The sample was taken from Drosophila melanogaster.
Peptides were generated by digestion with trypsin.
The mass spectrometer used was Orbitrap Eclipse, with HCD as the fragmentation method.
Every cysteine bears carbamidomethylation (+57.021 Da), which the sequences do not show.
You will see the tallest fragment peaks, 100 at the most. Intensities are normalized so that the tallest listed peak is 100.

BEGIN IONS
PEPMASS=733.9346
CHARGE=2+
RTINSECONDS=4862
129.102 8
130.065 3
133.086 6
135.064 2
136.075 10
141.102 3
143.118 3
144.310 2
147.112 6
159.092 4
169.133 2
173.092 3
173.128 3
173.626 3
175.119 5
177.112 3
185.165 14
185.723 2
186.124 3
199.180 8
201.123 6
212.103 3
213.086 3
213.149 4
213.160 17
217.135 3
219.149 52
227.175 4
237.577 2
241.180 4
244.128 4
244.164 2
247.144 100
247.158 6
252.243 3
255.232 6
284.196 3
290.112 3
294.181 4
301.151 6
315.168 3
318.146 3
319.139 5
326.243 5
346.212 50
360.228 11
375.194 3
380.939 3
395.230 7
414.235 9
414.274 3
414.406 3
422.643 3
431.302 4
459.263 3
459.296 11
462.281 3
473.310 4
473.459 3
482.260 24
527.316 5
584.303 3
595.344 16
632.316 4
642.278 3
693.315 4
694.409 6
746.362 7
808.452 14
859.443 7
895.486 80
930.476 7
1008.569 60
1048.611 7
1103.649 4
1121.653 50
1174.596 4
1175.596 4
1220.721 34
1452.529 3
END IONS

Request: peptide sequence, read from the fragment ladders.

The precursor appears at m/z 733.9346 with charge 2+; its neutral mass is 1465.855 Da.

The y series is read from the C-terminus and starts from water plus a proton (19.018):
y1 147.112: +128.094 = K
y2 294.181: +147.069 = F
y3 395.230: +101.049 = T
y4 482.260: +87.030 = S
y5 595.344: +113.084 = L/I
y6 694.409: +99.065 = V
y7 808.452: +114.043 = N
y8 895.486: +87.034 = S
y9 1008.569: +113.083 = L/I
y10 1121.653: +113.084 = L/I
y11 1220.721: +99.068 = V
Whole peptide (MH+) minus the last y ion: 246.14 = a gap that could be F + V

The b series goes from the N-terminus, and its starting value is a proton (1.007):
b2 247.144: +246.137 = a gap that could be F + V
b3 346.212: +99.068 = V
b4 459.296: +113.084 = L/I

These singly charged ions give only part of the sequence: [246.137]VLLSNVLSTFK. L is written for L/I.

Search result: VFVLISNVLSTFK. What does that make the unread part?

Gap 246.137 -> VF (246.137)
The peptide's calculated mass is 1465.854 Da.

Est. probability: 99%
Fragment annotation: 147.112 = y1, 294.181 = y2, 395.230 = y3, 482.260 = y4, 595.344 = y5, 694.409 = y6, 808.452 = y7, 895.486 = y8, 1008.569 = y9, 1121.653 = y10, 1220.721 = y11, 247.144 = b2, 346.212 = b3, 459.296 = b4, 129.102 = y1-H2O, 1103.649 = y10-H2O, 219.149 = a2, 431.302 = a4, 173.128 = int IS-CO, 185.165 = int VL-CO, 199.180 = int LI-CO, 201.123 = int IS, 213.160 = int VL, 227.175 = int LI, 301.151 = int SNV, 315.168 = int ISN, 326.243 = int VLI, 360.228 = int FVL, 414.235 = int ISNV, 473.310 = int FVLI